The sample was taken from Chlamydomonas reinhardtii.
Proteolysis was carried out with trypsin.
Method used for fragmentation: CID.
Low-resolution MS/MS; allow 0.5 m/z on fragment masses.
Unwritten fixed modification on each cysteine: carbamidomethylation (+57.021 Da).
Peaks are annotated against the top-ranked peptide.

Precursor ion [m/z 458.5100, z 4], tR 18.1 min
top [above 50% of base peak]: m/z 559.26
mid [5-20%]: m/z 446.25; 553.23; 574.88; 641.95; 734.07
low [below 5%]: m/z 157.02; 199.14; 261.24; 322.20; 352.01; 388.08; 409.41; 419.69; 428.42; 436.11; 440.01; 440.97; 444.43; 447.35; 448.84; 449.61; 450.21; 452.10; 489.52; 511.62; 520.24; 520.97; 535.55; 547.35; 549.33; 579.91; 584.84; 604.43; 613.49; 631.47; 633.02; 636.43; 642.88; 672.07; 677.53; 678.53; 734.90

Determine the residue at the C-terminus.
Lysine (K)

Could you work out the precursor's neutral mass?
It comes to 1830.011 Da, via (m/z − 1.00728) × 4.

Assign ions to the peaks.
| m/z | ion |
|---|---|
| 559.26 | y16+++ |
| 553.23 | y16-H2O+++ |
| 641.95 | y12++ |
| 734.07 | y14++ |
| 613.49 | y11++ |
| 677.53 | y13++ |
| 535.55 | y15+++ |
| 672.07 | b14++ |

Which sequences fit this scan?
GVAHIAGGEQHTLALTKK [99%]

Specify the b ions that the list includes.
b14.

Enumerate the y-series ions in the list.
y11, y12, y13, y14, y15 and y16.